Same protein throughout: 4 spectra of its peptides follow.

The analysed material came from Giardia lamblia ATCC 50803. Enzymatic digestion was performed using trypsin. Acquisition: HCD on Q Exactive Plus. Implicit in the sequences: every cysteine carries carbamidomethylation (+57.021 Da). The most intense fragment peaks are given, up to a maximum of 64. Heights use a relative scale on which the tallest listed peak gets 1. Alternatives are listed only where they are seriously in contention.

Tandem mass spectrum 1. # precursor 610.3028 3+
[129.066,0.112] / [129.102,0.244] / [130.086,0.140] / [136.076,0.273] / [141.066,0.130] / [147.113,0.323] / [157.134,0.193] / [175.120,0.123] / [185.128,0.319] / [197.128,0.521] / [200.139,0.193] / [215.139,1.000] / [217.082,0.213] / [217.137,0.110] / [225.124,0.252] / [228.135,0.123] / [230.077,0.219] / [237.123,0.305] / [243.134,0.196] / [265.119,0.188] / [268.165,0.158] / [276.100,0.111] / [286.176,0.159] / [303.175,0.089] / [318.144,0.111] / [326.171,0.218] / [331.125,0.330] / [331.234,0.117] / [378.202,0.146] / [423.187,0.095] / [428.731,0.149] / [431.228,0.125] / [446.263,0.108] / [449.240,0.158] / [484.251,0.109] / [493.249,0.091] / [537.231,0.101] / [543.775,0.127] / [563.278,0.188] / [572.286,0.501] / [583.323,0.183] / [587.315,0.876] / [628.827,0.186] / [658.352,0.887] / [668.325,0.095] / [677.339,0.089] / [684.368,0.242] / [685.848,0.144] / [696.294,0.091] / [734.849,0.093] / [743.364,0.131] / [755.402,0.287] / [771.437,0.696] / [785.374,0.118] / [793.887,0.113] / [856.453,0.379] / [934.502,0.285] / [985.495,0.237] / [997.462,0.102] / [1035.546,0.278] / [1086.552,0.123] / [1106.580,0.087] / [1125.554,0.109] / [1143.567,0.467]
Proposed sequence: ELTDNLGTETATHDALK
Assignment confidence: 99%
Lower-ranked matches: none
Identified fragments:
- 147.113: y1
- 331.234: y3
- 446.263: y4
- 583.323: y5
- 684.368: y6
- 755.402: y7
- 378.202: y7^2
- 856.453: y8
- 428.731: y8^2
- 985.495: y9
- 493.249: y9^2
- 1086.552: y10
- 543.775: y10^2
- 1143.567: y11
- 572.286: y11^2
- 628.827: y12^2
- 685.848: y13^2
- 793.887: y15^2
- 243.134: b2
- 743.364: b7
- 129.102: y1-H2O
- 130.086: y1-NH3
- 484.251: y9-H2O^2
- 1125.554: y11-H2O
- 563.278: y11-H2O^2
- 677.339: y13-NH3^2
- 734.849: y14-NH3^2
- 785.374: y15-NH3^2
- 225.124: b2-H2O
- 326.171: b3-H2O
- 668.325: b6-H2O
- 215.139: a2
- 157.134: internal AL-CO
- 185.128: internal AL
- 200.139: internal NL-CO
- 217.082: internal TD
- 228.135: internal NL
- 230.077: internal DN
- 331.125: internal TDN

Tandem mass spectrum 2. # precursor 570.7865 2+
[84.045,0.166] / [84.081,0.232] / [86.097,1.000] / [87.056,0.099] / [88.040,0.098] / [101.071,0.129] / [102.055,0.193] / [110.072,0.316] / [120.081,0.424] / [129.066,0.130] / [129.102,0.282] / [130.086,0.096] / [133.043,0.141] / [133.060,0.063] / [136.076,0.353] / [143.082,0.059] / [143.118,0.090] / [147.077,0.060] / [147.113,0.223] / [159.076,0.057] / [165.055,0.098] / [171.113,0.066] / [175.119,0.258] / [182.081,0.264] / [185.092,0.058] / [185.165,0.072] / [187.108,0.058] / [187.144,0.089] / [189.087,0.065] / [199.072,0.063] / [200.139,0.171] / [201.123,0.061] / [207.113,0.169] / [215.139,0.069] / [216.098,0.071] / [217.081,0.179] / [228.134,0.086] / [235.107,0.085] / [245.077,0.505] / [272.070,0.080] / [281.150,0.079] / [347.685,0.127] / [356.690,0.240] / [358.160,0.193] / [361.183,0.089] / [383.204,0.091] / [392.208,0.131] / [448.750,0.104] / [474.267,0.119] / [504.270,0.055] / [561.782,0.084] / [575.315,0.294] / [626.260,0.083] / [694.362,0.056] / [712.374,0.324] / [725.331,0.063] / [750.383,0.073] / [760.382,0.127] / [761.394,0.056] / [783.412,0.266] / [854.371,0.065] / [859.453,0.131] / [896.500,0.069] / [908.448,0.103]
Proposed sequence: DELAHTLGER
Assignment confidence: 99%
Lower-ranked matches: none
Identified fragments:
- 175.119: y1
- 361.183: y3
- 474.267: y4
- 575.315: y5
- 712.374: y6
- 356.690: y6^2
- 783.412: y7
- 392.208: y7^2
- 896.500: y8
- 448.750: y8^2
- 245.077: b2
- 358.160: b3
- 694.362: y6-H2O
- 347.685: y6-H2O^2
- 383.204: y7-H2O^2
- 504.270: y9-H2O^2
- 88.040: a1
- 217.081: a2
- 561.782: p-H2O^2
- 143.118: internal LG-CO
- 171.113: internal LG
- 187.144: internal TL-CO
- 215.139: internal TL
- 84.045: E-H2O immonium
- 86.097: L/I immonium
- 102.055: E immonium
- 110.072: H immonium

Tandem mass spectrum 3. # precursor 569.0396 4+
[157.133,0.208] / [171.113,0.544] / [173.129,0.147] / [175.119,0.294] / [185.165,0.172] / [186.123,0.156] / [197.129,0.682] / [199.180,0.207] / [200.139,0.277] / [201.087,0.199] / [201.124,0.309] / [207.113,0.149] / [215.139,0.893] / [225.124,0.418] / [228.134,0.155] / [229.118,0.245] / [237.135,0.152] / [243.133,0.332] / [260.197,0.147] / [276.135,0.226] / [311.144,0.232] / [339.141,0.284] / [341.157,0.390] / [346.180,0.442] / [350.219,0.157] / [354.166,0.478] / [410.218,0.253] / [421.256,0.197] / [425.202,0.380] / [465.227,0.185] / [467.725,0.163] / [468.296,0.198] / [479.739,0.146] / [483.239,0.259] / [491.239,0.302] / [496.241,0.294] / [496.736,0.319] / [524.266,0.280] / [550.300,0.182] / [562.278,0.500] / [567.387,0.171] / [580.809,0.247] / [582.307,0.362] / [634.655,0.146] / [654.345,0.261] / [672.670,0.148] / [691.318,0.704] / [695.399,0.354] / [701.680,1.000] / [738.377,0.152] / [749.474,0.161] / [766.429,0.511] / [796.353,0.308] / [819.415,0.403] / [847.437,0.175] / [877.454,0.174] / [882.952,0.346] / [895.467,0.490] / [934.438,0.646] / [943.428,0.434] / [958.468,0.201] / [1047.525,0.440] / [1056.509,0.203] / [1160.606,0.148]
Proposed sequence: AVSGGHADVTAFLLDKEAGMQR
Assignment confidence: 99%
Lower-ranked matches: none
Identified fragments:
- 175.119: y1
- 491.239: y4
- 562.278: y5
- 691.318: y6
- 819.415: y7
- 934.438: y8
- 467.725: y8^2
- 1047.525: y9
- 524.266: y9^2
- 1160.606: y10
- 580.809: y10^2
- 654.345: y11^2
- 847.437: y15^2
- 882.952: y16^2
- 634.655: y17^3
- 672.670: y19^3
- 701.680: y20^3
- 171.113: b2
- 339.141: internal SGGH

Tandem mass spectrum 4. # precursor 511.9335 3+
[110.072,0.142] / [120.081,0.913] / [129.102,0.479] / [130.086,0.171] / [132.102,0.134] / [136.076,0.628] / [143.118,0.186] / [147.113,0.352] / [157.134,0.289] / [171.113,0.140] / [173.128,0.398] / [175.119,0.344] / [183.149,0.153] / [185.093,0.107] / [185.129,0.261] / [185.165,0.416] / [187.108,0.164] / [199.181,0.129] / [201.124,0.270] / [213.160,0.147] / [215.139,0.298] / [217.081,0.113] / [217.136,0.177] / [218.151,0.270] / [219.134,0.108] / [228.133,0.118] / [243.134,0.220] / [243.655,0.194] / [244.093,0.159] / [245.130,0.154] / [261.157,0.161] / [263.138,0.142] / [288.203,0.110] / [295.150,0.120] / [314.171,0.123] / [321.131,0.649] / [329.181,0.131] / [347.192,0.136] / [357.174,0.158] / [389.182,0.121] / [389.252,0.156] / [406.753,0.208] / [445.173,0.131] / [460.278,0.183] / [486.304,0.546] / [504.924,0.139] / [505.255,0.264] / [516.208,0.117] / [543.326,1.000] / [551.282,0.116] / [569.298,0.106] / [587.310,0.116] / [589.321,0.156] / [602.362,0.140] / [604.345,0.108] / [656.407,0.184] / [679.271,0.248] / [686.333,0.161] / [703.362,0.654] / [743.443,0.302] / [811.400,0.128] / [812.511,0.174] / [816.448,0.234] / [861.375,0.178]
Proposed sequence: LEATTAMINELEAK
Assignment confidence: 99%
Lower-ranked matches: none
Identified fragments:
- 147.113: y1
- 218.151: y2
- 347.192: y3
- 460.278: y4
- 589.321: y5
- 703.362: y6
- 816.448: y7
- 243.134: b2
- 314.171: b3
- 587.310: b6
- 129.102: y1-H2O
- 130.086: y1-NH3
- 201.124: y2-NH3
- 329.181: y3-H2O
- 686.333: y6-NH3
- 551.282: y10-H2O^2
- 569.298: b6-H2O
- 215.139: a2
- 357.174: internal INE

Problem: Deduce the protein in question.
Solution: Ankyrin repeat protein 1 (GL50803_0014859, A8B5K6, Giardia intestinalis).

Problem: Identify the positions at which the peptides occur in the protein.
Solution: ELTDNLGTETATHDALK (292-308), LEATTAMINELEAK (452-465), DELAHTLGER (506-515), AVSGGHADVTAFLLDKEAGMQR (812-833).

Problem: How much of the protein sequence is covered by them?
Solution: 63 out of 925 residues (7%).